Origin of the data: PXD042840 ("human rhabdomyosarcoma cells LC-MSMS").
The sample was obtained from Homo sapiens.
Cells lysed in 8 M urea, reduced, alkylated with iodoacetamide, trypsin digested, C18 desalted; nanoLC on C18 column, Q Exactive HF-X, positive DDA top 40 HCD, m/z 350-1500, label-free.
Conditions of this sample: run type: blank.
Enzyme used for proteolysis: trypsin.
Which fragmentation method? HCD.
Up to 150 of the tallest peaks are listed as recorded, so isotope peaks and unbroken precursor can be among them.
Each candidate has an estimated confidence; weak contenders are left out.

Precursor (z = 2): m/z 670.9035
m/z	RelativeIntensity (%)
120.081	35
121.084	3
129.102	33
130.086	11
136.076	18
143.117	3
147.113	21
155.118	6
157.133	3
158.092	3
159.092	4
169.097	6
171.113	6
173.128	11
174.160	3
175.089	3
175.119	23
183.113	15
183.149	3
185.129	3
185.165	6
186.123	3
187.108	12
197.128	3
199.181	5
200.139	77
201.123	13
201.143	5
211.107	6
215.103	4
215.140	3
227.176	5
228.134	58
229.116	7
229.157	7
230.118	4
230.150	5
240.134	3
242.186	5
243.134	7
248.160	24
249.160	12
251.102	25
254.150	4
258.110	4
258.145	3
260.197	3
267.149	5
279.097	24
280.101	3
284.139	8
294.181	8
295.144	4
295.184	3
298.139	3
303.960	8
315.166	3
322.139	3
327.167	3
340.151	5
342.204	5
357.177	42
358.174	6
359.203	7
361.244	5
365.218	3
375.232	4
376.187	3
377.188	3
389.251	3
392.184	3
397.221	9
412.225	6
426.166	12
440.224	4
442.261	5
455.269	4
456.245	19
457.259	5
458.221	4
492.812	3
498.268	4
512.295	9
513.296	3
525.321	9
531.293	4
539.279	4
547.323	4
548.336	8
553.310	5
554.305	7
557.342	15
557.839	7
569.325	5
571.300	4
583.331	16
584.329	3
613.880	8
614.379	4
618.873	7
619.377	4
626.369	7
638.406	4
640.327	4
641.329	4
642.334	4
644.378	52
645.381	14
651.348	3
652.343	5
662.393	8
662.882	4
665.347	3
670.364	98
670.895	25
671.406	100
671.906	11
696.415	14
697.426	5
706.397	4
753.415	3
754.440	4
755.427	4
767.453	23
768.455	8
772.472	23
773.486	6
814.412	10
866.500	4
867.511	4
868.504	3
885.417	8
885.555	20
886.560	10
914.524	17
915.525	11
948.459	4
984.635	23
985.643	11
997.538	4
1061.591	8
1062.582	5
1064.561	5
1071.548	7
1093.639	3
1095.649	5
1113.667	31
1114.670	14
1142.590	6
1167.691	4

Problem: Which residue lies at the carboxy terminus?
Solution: The residue is lysine (K).

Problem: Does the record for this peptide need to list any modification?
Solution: No.

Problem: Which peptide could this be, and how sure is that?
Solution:
1. NLEVIKPWITK: near certain

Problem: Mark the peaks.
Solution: {"129.102": "y1-18", "130.086": "y1-17", "147.113": "y1", "159.092": "imm. W", "197.128": "int(IT-18)", "200.139": "a2", "201.123": "int(EV-28)", "201.143": "a2+i", "211.107": "b2-17", "215.140": "int(IT)", "228.134": "b2", "229.116": "int(EV)", "230.150": "y2-18", "242.186": "int(IK)", "243.134": "int(LE)", "248.160": "y2", "284.139": "int(PW)", "340.151": "b3-17", "342.204": "int(LEV)", "357.177": "b3", "361.244": "y3", "397.221": "int(PWI)", "456.245": "b4", "492.812": "y8^2", "498.268": "int(PWIT)", "525.321": "int(IKPW)", "547.323": "y4", "548.336": "y9-18^2", "557.342": "y9^2", "557.839": "y9^2+i", "569.325": "b5", "613.880": "y10^2", "614.379": "y10^2+i", "626.369": "y5-18", "644.378": "y5", "645.381": "y5+i", "662.393": "precursor-17^2", "670.895": "precursor^2", "772.472": "y6", "885.555": "y7", "886.560": "y7+i", "1093.639": "b9", "1095.649": "y9-18", "1113.667": "y9", "1114.670": "y9+i"}

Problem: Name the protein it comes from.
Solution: Serine/arginine repetitive matrix protein 1 (SRRM1, Q8IYB3), residues 44 to 54.

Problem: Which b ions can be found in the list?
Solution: b2, b3, b4, b5 and b9.

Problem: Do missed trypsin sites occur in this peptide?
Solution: No missed sites.

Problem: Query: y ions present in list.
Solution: y1, y2, y3, y4, y5, y6, y7, y8, y9 and y10.